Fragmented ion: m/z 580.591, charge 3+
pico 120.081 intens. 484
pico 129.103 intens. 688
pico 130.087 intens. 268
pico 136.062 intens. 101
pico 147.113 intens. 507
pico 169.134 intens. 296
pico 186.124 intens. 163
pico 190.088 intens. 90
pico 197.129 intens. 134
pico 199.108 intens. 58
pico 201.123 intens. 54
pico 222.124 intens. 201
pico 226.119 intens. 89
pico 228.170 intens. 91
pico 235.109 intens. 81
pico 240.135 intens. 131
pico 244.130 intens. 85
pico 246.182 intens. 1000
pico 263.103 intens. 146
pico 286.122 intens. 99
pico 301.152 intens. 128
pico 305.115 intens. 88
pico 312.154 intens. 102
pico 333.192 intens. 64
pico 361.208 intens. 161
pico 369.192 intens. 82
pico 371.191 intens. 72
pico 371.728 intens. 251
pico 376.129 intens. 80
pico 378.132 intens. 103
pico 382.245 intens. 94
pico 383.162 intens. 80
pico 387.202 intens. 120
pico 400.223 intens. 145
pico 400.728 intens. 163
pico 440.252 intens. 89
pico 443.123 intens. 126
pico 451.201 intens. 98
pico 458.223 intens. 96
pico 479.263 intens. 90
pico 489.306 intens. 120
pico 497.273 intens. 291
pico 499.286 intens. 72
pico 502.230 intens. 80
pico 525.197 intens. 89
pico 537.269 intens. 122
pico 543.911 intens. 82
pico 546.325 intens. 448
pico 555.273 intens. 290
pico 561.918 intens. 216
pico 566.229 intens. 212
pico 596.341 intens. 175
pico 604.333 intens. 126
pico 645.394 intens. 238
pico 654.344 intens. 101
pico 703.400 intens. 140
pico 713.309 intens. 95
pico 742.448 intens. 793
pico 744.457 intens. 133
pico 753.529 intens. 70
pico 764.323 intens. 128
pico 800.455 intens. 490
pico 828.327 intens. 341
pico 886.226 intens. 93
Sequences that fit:
1. (+27.99)-M(+15.99)KFDFDYFDSPVGK (confidence 0.40)
Assignments: F immonium = 120.081, y1-H2O = 129.103, y1-NH3 = 130.087, y1 = 147.113, y2-H2O = 186.124, b2-CH4SO = 240.135, b2-H2O = 286.122, y4-H2O = 382.245, b3-CH4SO = 387.202, b3 = 451.201, b4-CH4SO = 502.230, b4 = 566.229, b6-CH4SO = 764.323, b6 = 828.327

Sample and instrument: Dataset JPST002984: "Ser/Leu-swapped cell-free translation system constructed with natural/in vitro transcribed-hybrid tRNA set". Experimental condition: organism: none (cell-free translation system, Escherichia coli components); material: cell-free translation products (peptides). Proteolytic enzyme: trypsin. Acquired on Q Exactive with HCD.